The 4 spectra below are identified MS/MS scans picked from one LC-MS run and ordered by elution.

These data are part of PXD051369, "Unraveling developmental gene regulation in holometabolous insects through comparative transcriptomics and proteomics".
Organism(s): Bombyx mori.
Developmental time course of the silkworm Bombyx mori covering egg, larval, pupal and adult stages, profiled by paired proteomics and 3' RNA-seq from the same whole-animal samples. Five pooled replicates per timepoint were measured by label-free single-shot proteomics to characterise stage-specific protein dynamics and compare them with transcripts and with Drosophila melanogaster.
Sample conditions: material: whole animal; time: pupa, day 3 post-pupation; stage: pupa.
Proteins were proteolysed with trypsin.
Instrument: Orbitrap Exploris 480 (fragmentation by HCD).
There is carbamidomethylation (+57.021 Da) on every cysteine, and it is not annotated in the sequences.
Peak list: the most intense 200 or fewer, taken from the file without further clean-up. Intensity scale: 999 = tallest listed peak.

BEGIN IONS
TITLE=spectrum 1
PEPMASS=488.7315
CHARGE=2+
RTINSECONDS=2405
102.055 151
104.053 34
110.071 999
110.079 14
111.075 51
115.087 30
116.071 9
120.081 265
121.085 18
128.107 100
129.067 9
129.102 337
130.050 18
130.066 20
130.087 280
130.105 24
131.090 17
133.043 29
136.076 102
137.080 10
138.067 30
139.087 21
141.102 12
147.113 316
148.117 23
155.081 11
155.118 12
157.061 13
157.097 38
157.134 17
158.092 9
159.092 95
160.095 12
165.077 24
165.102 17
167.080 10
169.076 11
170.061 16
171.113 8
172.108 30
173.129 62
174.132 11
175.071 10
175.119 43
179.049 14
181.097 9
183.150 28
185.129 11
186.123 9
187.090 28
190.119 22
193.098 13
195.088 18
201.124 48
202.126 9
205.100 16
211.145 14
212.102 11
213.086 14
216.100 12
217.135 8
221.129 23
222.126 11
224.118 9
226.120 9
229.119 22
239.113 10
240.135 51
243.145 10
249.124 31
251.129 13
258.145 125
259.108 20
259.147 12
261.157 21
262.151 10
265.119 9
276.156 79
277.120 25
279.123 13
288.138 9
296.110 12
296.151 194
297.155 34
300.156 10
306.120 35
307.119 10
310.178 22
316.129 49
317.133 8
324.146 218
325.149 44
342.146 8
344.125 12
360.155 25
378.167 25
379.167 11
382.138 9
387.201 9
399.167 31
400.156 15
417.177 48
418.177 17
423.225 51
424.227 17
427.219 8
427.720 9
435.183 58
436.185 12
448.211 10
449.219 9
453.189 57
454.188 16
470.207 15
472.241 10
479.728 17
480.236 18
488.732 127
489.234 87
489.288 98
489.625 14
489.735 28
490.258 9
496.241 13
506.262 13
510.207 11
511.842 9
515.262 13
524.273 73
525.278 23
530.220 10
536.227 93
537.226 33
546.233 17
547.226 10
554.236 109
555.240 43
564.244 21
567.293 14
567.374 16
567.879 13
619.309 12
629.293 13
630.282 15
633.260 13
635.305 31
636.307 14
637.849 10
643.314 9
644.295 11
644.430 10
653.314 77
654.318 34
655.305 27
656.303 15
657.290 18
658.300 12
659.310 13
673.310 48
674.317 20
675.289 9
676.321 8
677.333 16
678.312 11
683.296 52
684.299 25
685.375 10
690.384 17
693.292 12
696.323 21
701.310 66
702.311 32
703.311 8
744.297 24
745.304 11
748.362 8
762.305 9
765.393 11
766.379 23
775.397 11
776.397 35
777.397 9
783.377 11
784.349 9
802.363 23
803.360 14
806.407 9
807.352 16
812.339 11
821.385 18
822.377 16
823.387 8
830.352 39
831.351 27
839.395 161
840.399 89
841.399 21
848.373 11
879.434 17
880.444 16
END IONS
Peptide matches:
- HWETFEK - confident
Chemical formula: C46H61N11O13
Precursor error: +3.5 ppm
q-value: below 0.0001
Neutral mass: 975.448 Da
Peak labels: 110.07: immonium H | 129.10: y1-H2O | 147.11: y1 | 130.09: y1-NH3 | 120.08: immonium F | 324.15: b2 | 296.15: a2 | 839.40: y6 | 102.06: immonium E | 488.73: precursor(2+) | 258.15: y2-H2O | 554.24: b4 | 159.09: immonium W | 536.23: b4-H2O | 840.40: y6 isotope | 489.23: precursor(2+) isotope | 276.16: y2 | 653.31: y5 | 524.27: y4 | 701.31: b5 | 435.18: b3-H2O | 453.19: b3 | 683.30: b5-H2O | 423.23: y3 | 111.08: immonium H isotope | 316.13: int(WE) | 673.31: a5 | 417.18: int(WET) | 325.15: b2 isotope | 555.24: b4 isotope | 830.35: b6 | 297.16: a2 isotope | 654.32: y5 isotope | 537.23: b4-H2O isotope | 702.31: b5 isotope | 249.12: int(TF) | 399.17: int(WET-H2O) | 635.31: y5-H2O | 489.74: precursor(2+) 2nd isotope | 831.35: b6 isotope | 360.16: int(ETF-H2O) | 684.30: b5-H2O isotope | 277.12: int(FE) | 378.17: int(ETF) | 525.28: y4 isotope | 221.13: int(TF-CO) | 148.12: y1 isotope | 564.24: int(WETF) | 841.40: y6 2nd isotope | 259.11: int(FE-H2O) | 674.32: a5 isotope | 121.09: immonium F isotope | 821.39: y6-H2O | 131.09: y1-NH3 isotope | 479.73: precursor-H2O(2+) | 418.18: int(WET) isotope | 424.23: y3 isotope | 822.38: y6-NH3 | 454.19: b3 isotope | 636.31: y5-H2O isotope | 506.26: y4-H2O | 160.10: immonium W isotope | 259.15: y2-H2O isotope | 436.19: b3-H2O isotope | 812.34: b6-H2O | 379.17: int(ETF) isotope | 317.13: int(WE) isotope | 703.31: b5 2nd isotope | 823.39: y6-NH3 isotope

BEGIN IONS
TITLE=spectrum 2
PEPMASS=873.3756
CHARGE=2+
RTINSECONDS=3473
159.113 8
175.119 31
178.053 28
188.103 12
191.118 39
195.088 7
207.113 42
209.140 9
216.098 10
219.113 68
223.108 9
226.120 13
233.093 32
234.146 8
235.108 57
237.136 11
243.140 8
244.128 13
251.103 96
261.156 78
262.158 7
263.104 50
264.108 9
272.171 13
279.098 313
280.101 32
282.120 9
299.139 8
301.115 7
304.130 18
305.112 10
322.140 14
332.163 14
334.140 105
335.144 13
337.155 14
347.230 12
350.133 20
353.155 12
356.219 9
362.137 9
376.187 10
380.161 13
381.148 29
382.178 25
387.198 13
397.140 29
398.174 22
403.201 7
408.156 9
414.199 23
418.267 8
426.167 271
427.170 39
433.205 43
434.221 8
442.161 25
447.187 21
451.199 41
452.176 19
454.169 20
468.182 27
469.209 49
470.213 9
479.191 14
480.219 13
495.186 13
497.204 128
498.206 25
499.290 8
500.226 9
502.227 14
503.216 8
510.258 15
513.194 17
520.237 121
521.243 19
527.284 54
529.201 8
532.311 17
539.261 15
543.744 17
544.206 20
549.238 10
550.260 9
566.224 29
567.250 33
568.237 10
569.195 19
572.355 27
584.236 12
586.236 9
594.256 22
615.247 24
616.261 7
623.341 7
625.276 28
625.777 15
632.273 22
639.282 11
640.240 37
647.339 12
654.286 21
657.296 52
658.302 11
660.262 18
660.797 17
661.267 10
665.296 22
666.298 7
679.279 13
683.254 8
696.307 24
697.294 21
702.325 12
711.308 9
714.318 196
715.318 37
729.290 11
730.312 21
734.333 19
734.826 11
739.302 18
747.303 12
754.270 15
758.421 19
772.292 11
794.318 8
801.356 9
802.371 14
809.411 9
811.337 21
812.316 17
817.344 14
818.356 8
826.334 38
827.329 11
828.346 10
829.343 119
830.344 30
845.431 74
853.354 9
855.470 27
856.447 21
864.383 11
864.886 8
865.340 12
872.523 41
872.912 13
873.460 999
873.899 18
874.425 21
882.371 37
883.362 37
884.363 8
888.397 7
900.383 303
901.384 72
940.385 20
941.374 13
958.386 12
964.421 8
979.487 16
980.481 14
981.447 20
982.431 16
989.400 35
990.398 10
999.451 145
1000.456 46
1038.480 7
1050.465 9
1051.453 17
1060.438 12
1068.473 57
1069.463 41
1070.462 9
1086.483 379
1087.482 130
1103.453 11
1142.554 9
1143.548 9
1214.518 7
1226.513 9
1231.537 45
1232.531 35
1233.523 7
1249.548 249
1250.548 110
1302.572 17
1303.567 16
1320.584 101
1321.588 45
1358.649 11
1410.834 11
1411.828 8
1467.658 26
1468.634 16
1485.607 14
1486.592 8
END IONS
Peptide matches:
- YDFAYSVADGHSGDNK - confident
Chemical formula: C76H104N20O28
Precursor error: +2.1 ppm
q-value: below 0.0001
Neutral mass: 1744.737 Da
Peak labels: 1086.48: y11 | 279.10: b2 | 900.38: y9 | 426.17: b3 | 1249.55: y12 | 714.32: y7 | 999.45: y10 | 1087.48: y11 isotope | 497.20: b4 | 520.24: y5 | 829.34: y8 | 1250.55: y12 isotope | 334.14: int(DFA) | 1320.58: y13 | 251.10: a2 | 261.16: y2 | 901.38: y9 isotope | 219.11: int(FA) | 235.11: int(AY) | 1068.47: y11-H2O | 657.30: y6 | 263.10: int(DF) | 469.21: a4 | 1000.46: y10 isotope | 1231.54: y12-H2O | 1321.59: y13 isotope | 433.21: y4 | 207.11: int(AY-CO) | 1069.46: y11-NH3 | 191.12: int(FA-CO) | 427.17: b3 isotope | 883.36: y9-NH3 | 882.37: y9-H2O | 715.32: y7 isotope | 1232.53: y12-H2O isotope | 280.10: b2 isotope | 830.34: y8 isotope | 625.28: y12(2+) | 1467.66: y14 | 498.21: b4 isotope | 382.18: int(FAY) | 696.31: y7-H2O | 632.27: a5 | 398.17: a3 | 697.29: y7-NH3 | 811.34: y8-H2O | 981.45: y10-H2O | 521.24: y5 isotope | 734.33: y14(2+) | 304.13: int(AYS-H2O) | 660.26: b5 | 660.80: y13(2+) | 812.32: y8-NH3 | 1302.57: y13-H2O | 543.74: y11(2+) | 982.43: y10-NH3 | 1303.57: y13-H2O isotope | 625.78: y12(2+) isotope | 322.14: int(AYS) | 502.23: y5-H2O | 479.19: b4-H2O | 1485.61: b14 | 335.14: int(DFA) isotope | 244.13: y2-NH3 | 747.30: b6 | 729.29: b6-H2O | 658.30: y6 isotope | 639.28: y6-H2O | 376.19: y3 | 661.27: b5 isotope | 470.21: a4 isotope | 408.16: b3-H2O | 1070.46: y11-NH3 isotope | 500.23: y10(2+) | 282.12: int(GHS) | 264.11: int(GHS-H2O) | 1226.51: b11 | 884.36: y9-NH3 isotope | 503.22: y5-NH3 | 195.09: int(GH) | 262.16: y2 isotope

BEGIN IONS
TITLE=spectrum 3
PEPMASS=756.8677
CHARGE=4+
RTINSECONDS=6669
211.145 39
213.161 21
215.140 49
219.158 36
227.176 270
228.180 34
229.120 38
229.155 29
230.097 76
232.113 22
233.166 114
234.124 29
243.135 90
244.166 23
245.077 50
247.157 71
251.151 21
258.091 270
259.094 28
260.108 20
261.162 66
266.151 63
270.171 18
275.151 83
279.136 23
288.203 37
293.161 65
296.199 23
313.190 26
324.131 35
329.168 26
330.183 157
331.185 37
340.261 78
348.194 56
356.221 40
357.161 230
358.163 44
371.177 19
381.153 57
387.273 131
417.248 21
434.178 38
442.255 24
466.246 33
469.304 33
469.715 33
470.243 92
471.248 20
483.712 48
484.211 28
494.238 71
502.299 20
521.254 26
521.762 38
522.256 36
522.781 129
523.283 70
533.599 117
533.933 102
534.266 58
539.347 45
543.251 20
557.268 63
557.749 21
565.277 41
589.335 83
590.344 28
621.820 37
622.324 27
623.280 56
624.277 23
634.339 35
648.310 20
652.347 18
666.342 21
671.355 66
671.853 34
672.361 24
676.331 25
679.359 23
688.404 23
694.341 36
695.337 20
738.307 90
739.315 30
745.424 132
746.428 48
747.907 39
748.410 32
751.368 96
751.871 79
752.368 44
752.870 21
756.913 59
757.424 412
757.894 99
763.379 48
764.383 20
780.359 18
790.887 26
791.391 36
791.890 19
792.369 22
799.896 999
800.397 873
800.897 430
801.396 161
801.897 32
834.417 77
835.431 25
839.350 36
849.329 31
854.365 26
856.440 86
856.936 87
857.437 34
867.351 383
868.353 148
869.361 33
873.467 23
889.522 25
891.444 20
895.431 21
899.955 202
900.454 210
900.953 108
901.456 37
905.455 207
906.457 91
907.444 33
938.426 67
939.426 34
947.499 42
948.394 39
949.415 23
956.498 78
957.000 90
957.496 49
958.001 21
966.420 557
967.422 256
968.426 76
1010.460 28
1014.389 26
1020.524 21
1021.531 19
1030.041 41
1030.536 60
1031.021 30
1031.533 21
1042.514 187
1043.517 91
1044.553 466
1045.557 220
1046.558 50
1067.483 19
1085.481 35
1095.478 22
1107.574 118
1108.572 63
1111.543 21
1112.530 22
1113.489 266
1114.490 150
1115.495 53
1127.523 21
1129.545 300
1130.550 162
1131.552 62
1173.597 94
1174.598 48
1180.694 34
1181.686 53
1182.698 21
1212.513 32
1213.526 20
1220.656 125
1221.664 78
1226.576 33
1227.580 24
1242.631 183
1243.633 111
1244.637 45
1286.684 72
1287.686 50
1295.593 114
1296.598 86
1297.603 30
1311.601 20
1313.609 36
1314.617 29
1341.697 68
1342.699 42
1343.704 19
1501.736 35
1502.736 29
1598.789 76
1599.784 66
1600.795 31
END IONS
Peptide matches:
- GEHGIEDEVFLSLPCVLSHCGVSDVIR - confident
Chemical formula: C130H206N36O43S2
Precursor error: -2.1 ppm
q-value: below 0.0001
Neutral mass: 3023.442 Da
Peak labels: 799.90: y14(2+) | 800.40: y14(2+) isotope | 966.42: b9 | 800.90: y14(2+) 2nd isotope | 867.35: b8 | 1129.55: y10 | 258.09: int(PC) | 1113.49: b10 | 967.42: b9 isotope | 357.16: int(PCV) | 900.45: y16(2+) isotope | 905.46: y8 | 899.96: y16(2+) | 1042.51: y9 | 1242.63: y11 | 1130.55: y10 isotope | 801.40: y14(2+) 3rd isotope | 330.18: int(FLS-H2O) | 1114.49: b10 isotope | 868.35: b8 isotope | 745.42: y7 | 387.27: y3 | 533.60: y14(3+) | 1295.59: b12-H2O | 233.17: int(FL-CO) | 1243.63: y11 isotope | 900.95: y16(2+) 2nd isotope | 533.93: y14(3+) isotope | 751.37: y13(2+) | 470.24: int(LPCV) | 906.46: y8 isotope | 1043.52: y9 isotope | 243.14: int(IE) | 738.31: b7 | 957.00: y17(2+) isotope | 856.94: y15(2+) isotope | 856.44: y15(2+) | 1296.60: b12-H2O isotope | 589.34: y5 | 751.87: y13(2+) isotope | 956.50: y17(2+) | 230.10: int(PC-CO) | 968.43: b9 2nd isotope | 1598.79: y14 | 494.24: b5 | 1341.70: y12 | 938.43: a9 | 1599.78: y14 isotope | 261.16: int(FL) | 671.36: y12(2+) | 1131.55: y10 2nd isotope | 1030.54: y18(2+) isotope | 534.27: y14(3+) 2nd isotope | 381.15: b4 | 348.19: int(FLS) | 623.28: b6 | 1115.50: b10 2nd isotope | 245.08: int(ED) | 215.14: int(IE-CO) | 957.50: y17(2+) 2nd isotope | 746.43: y7 isotope | 483.71: b9(2+) | 1244.64: y11 2nd isotope | 358.16: int(IED) | 752.37: y13(2+) 2nd isotope | 1342.70: y12 isotope | 947.50: y17-H2O(2+) | 565.28: y10(2+) | 1030.04: y18(2+) | 211.15: int(LP) | 434.18: b8(2+) | 229.12: int(EV) | 521.76: y9(2+) | 288.20: y2 | 621.82: y11(2+) | 901.46: y16(2+) 3rd isotope | 331.19: int(FLS-H2O) isotope | 1313.61: b12 | 694.34: int(PCVLSH) | 791.39: y14-H2O(2+) isotope | 1501.74: y13 | 324.13: b3 | 671.85: y12(2+) isotope | 939.43: a9 isotope | 857.44: y15(2+) 2nd isotope | 1226.58: b11 | 466.25: a5 | 869.36: b8 2nd isotope | 1600.80: y14 2nd isotope | 1297.60: b12-H2O 2nd isotope | 739.32: b7 isotope | 1502.74: y13 isotope | 1314.62: b12 isotope | 259.09: int(PC) isotope | 484.21: b9(2+) isotope | 590.34: y5 isotope | 622.32: y11(2+) isotope | 790.89: y14-H2O(2+) | 1227.58: b11 isotope | 688.40: y6 | 624.28: b6 isotope | 232.11: int(CV-CO) | 1095.48: b10-H2O | 1112.53: y10-NH3 | 213.16: int(VL) | 1111.54: y10-H2O | 752.87: y13(2+) 3rd isotope | 958.00: y17(2+) 3rd isotope | 502.30: y4 | 471.25: int(LPCV) isotope | 260.11: int(CV) | 891.44: y16-NH3(2+) | 791.89: y14-H2O(2+) 2nd isotope | 1343.70: y12 2nd isotope | 371.18: int(LPC)

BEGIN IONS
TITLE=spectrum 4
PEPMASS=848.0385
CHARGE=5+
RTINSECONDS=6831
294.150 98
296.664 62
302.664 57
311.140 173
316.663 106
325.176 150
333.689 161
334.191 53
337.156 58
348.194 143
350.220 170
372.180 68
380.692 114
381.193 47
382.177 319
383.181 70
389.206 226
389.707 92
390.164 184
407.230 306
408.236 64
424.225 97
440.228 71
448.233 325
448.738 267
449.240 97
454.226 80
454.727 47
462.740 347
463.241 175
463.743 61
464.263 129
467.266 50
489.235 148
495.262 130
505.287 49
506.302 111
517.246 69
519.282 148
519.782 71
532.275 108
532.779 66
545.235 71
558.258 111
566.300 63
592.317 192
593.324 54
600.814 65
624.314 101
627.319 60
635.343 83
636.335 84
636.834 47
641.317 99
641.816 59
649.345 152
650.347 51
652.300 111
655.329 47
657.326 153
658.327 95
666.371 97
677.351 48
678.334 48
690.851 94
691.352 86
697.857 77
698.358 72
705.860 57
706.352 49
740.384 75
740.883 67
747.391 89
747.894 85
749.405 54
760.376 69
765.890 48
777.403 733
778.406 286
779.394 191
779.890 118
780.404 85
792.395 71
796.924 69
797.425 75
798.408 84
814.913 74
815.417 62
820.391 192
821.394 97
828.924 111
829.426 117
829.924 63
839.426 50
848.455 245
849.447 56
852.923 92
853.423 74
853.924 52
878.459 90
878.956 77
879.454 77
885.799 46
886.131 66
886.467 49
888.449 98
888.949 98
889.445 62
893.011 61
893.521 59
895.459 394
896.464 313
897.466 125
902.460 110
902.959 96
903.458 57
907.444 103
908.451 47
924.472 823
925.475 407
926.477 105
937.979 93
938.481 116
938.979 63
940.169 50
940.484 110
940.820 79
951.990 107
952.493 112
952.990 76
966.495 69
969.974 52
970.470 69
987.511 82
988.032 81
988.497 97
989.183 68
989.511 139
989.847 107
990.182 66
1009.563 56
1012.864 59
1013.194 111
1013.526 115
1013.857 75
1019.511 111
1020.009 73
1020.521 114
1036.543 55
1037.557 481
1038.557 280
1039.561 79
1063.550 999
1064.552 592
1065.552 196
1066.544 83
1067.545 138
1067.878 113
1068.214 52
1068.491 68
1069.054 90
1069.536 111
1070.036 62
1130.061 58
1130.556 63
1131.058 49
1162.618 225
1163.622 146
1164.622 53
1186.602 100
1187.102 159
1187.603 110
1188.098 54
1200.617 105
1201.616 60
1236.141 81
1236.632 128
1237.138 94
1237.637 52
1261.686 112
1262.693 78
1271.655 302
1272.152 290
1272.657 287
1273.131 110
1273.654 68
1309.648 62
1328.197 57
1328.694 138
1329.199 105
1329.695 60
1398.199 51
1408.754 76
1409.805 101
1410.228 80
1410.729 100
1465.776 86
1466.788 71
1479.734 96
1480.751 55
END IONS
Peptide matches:
- VHLNQGQFLYAFYIAVIQRPDCHGFVVPAPYEVYPK - confident
Chemical formula: C202H291N49O50S
Precursor error: +2.5 ppm
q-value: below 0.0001
Neutral mass: 4235.156 Da
Peak labels: 1063.55: y9 | 924.47: b8 | 777.40: b7 | 1064.55: y9 isotope | 1037.56: b9 | 925.48: b8 isotope | 895.46: y7 | 462.74: b8(2+) | 448.23: y7(2+) | 382.18: int(YAF) | 896.46: y7 isotope | 407.23: y3 | 1271.66: b11 | 1272.66: b11 isotope | 778.41: b7 isotope | 1038.56: b9 isotope | 448.74: y7(2+) isotope | 389.21: b7(2+) | 1162.62: y10 | 1065.55: y9 2nd isotope | 592.32: b5 | 390.16: int(PYE) | 463.24: b8(2+) isotope | 311.14: int(FY) | 350.22: b3 | 1187.10: y20(2+) isotope | 657.33: int(PAPYEV) | 649.35: b6 | 325.18: b6(2+) | 489.24: int(PYEV) | 519.28: b9(2+) | 1163.62: y10 isotope | 348.19: int(LYA) | 989.51: y25(3+) isotope | 1328.69: y23(2+) isotope | 495.26: int(FLYA) | 464.26: b4 | 897.47: y7 2nd isotope | 1013.53: y26(3+) 2nd isotope | 1020.52: b9-NH3 | 380.69: b7-NH3(2+) | 1261.69: y11 | 652.30: int(PYEVY) | 506.30: y4 | 558.26: int(PAPYE) | 1013.19: y26(3+) isotope | 1187.60: y20(2+) 2nd isotope | 532.28: y9(2+) | 989.85: y25(3+) 2nd isotope | 316.66: b6-NH3(2+) | 926.48: b8 2nd isotope | 1329.20: y23(2+) 2nd isotope | 1200.62: b10 | 907.44: b8-NH3 | 1186.60: y20(2+) | 424.23: int(FLY) | 449.24: y7(2+) 2nd isotope | 1479.73: b25-NH3(2+) | 658.33: int(PAPYEV) isotope | 389.71: b7(2+) isotope | 1465.78: y13 | 798.41: y6 | 636.34: b11(2+) | 635.34: y5 | 1236.14: y21(2+) | 454.23: b8-NH3(2+) | 1039.56: b9 2nd isotope | 1262.69: y11 isotope | 1408.75: y12 | 1013.86: y26(3+) 3rd isotope | 519.78: b9(2+) isotope | 1466.79: y13 isotope | 383.18: int(YAF) isotope | 760.38: b7-NH3 | 966.50: y8 | 1273.65: b11 2nd isotope | 989.18: y25(3+) | 532.78: y9(2+) isotope | 886.13: y23(3+) isotope | 990.18: y25(3+) 3rd isotope | 600.81: b10(2+) | 408.24: y3 isotope | 1130.56: y19(2+) isotope | 296.66: b5(2+) | 463.74: b8(2+) 2nd isotope | 1201.62: b10 isotope | 1329.70: y23(2+) 3rd isotope | 1012.86: y26(3+) | 1130.06: y19(2+) | 1328.20: y23(2+) | 1009.56: a9 | 593.32: b5 isotope | 1188.10: y20(2+) 3rd isotope | 749.41: a7 | 1164.62: y10 2nd isotope | 650.35: b6 isotope | 839.43: b14-NH3(2+) | 1131.06: y19(2+) 2nd isotope | 886.47: y23(3+) 2nd isotope | 908.45: b8-NH3 isotope | 636.83: b11(2+) isotope | 454.73: b8-NH3(2+) isotope | 381.19: b7-NH3(2+) isotope | 885.80: y23(3+)